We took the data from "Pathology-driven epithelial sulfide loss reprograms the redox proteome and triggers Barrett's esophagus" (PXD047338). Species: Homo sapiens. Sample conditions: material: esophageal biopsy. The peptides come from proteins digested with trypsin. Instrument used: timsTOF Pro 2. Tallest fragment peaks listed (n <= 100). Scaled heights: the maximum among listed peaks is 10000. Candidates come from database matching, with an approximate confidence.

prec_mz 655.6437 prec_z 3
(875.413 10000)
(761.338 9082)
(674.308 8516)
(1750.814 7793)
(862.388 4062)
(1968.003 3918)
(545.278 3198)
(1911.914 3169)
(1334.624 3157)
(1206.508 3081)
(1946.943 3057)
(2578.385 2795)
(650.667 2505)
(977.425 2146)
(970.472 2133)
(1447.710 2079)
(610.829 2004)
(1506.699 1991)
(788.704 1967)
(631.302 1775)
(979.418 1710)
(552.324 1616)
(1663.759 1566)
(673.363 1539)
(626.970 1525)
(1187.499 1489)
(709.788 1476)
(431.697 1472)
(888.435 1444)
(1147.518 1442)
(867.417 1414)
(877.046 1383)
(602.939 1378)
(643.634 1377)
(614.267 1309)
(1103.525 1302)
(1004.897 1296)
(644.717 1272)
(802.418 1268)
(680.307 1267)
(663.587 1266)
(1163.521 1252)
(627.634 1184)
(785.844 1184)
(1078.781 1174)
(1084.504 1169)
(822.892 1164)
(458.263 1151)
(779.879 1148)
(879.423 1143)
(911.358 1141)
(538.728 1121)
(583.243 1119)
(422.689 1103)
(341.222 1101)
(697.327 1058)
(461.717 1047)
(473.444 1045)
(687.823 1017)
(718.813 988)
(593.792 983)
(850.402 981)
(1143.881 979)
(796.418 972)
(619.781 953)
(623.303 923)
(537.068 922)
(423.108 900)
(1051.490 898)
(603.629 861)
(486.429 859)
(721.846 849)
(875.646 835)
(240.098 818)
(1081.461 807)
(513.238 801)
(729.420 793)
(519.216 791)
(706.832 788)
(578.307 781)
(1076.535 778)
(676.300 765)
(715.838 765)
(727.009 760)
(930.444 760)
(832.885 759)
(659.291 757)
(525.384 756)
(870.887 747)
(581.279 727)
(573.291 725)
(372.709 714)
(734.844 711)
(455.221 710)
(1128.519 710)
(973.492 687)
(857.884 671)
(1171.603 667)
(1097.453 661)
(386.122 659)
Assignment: SQSSQLKQTDTSEEGSPR - 99%
Modifications: none; Chemical formula: C77H129N25O35; Calculated mass: 1963.9083 Da; Bond coverage: 8 of 17; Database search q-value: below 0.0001; From protein: Beta/gamma crystallin domain-containing protein 1 (CRYBG1, Q9Y4K1); Position in protein: 170-187; Residues the ladder does not order: S1-Q2, S3-Q5, Q8-T9, E13-R18
Peaks accounted for: y8-H2O++ (422.689) | y8++ (431.697) | b11-H2O++ (593.792) | b6-NH3 (614.267) | b6 (631.302) | y12-NH3++ (659.291) | y6 (674.308) | y13-NH3++ (715.838) | y7 (761.338) | y14-NH3++ (779.879) | y15-H2O++ (822.892) | y8 (862.388) | y16++ (875.413) | y17-H2O++ (930.444) | y9 (977.425) | b10 (1103.525) | y11 (1206.508) | y12 (1334.624) | y13 (1447.710)